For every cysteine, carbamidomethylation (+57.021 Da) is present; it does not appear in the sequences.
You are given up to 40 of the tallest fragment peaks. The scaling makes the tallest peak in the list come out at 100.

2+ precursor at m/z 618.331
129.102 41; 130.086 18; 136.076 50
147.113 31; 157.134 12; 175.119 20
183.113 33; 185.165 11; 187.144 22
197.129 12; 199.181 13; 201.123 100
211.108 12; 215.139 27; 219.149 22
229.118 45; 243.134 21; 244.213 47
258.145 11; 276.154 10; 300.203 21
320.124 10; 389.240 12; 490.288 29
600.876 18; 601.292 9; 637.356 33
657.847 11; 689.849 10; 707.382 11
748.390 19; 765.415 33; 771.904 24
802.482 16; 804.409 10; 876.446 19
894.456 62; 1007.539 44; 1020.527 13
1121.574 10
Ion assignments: {"147.113": "y1 +K", "276.154": "y2 +E", "389.240": "y3 +L", "490.288": "y4 +T", "637.356": "y5 +F", "765.415": "y6 +Q", "894.456": "y7 +E", "1007.539": "y8 +I", "229.118": "b2 +EV", "129.102": "y1-H2O", "130.086": "y1-NH3", "258.145": "y2-H2O", "748.390": "y6-NH3", "876.446": "y7-H2O", "211.108": "b2-H2O", "201.123": "a2", "187.144": "internal TL-CO", "197.129": "internal TL-H2O", "215.139": "internal TL", "243.134": "internal IE"}
ID: EVIEQFTLEK
Est. probability: 0.99
Calculated monoisotopic mass: 1234.6445 Da
Cleavages seen: 8 of 9
Precursor neutral mass: 1234.647 Da
Residues whose order the peaks leave open: E1-V2

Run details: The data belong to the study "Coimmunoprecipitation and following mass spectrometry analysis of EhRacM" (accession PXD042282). Sample species: Entamoeba histolytica HM-1:IMSS. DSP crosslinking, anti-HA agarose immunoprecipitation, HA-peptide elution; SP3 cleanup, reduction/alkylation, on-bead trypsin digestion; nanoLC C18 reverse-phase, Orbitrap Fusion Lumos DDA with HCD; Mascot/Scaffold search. The proteins underwent trypsin digestion. Spectrometer: Orbitrap Fusion Lumos.